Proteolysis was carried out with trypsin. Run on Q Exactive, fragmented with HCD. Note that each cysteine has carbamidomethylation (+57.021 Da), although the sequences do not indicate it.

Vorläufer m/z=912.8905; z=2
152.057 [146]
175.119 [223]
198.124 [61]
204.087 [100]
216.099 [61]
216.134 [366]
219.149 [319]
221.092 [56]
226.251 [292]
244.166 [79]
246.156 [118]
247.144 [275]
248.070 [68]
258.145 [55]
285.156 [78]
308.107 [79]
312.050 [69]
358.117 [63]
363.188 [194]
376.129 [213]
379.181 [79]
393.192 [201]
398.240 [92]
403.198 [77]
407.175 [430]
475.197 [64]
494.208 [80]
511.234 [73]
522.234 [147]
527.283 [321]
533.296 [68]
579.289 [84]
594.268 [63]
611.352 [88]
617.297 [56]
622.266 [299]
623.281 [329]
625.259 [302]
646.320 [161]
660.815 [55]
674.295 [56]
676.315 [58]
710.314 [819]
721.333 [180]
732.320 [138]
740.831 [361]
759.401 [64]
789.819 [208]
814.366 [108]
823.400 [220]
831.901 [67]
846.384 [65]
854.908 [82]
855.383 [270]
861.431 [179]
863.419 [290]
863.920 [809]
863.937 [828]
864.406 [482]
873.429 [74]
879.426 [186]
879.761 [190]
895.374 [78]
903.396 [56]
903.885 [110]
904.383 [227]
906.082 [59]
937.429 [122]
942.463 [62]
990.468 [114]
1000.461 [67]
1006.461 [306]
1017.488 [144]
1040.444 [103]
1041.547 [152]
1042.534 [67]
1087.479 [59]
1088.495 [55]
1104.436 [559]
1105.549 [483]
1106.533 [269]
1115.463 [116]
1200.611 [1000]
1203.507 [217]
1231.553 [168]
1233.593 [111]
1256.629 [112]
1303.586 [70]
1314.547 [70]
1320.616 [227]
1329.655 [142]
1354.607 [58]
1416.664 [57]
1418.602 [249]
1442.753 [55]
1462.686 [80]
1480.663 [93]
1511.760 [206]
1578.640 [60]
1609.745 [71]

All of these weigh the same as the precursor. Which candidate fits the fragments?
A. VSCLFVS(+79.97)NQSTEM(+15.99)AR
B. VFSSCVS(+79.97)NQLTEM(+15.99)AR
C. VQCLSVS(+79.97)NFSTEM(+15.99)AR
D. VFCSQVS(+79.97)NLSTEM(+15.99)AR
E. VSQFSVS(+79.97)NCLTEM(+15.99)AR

The answer is D, VFCSQVS(+79.97)NLSTEM(+15.99)AR. Matches (b and y ions) = 7 for A, 8 for B, 7 for C, 18 for D and 5 for E.

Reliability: confident, 99%
Fragment matches: 175.119 y1+ | 216.099 internal-SQ | 219.149 a2+ | 246.156 y2+ | 247.144 b2+ | 248.070 internal-CS | 308.107 internal-FC | 358.117 internal-CSQ-H2O | 376.129 internal-CSQ | 379.181 a3+ | 393.192 y3+ | 403.198 y7-H2O++ | 407.175 b3+ | 475.197 internal-CSQV | 494.208 b4+ | 522.234 y4+ | 594.268 a5+ | 617.297 y11-H3PO4++ | 622.266 b5+ | 623.281 y5+ | 646.320 y6-CH4SO+ | 660.815 y12-H3PO4++ | 710.314 y6+ | 721.333 b6+ | 740.831 y13-H3PO4++ | 759.401 y7-CH4SO+ | 789.819 y13++ | 814.366 y14-H3PO4++ | 823.400 y7+ | 903.885 parent-H2O++ | 904.383 parent-NH3++ | 1006.461 y9-H3PO4+ | 1017.488 b9-H3PO4+ | 1040.444 y9-CH4SO+ | 1104.436 y9+ | 1115.463 b9+ | 1203.507 y10+ | 1233.593 y11-H3PO4+ | 1314.547 y11-NH3+ | 1320.616 y12-H3PO4+ | 1354.607 y12-CH4SO+ | 1418.602 y12+ | 1480.663 y13-H3PO4+ | 1578.640 y13+